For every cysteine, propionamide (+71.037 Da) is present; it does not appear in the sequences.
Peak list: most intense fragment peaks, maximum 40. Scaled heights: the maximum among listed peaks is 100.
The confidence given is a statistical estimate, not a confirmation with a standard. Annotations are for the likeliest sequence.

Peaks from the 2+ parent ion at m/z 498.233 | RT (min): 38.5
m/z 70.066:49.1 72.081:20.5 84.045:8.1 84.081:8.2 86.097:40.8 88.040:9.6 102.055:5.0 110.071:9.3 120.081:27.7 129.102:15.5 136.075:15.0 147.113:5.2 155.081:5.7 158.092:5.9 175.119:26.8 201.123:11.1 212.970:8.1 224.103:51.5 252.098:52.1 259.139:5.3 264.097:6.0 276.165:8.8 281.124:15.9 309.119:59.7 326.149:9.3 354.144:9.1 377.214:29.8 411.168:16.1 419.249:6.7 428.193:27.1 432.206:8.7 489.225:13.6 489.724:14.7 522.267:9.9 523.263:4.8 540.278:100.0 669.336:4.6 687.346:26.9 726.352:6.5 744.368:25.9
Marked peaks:
y(1)+	175.119
y(2)+	276.165
y(3)+	377.214
y(4)+	540.278
y(5)+	687.346
y(6)+	744.368
b(3)+	252.098
b(4)+	309.119
y(1)-NH3+	158.092
y(2)-NH3+	259.139
y(4)-H2O+	522.267
y(5)-H2O+	669.336
y(6)-H2O+	726.352
a(3)+	224.103
a(4)+	281.124
precursor-H2O++	489.225
precursor-NH3++	489.724
int(GP)	155.081
imm(P)	70.066
imm(F)	120.081
imm(Y)	136.075
Proposed peptides:
- D(-h2o)GPGFYTTR, probability 85%
Theoretical neutral mass: 994.4508 Da
Explained intensity: 71%
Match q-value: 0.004
Precursor neutral mass: 994.451 Da

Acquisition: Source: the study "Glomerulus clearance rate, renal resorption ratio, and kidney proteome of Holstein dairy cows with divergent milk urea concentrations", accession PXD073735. Biological source: Bos taurus. Proteolysis: trypsin. Instrument = Q Exactive HF.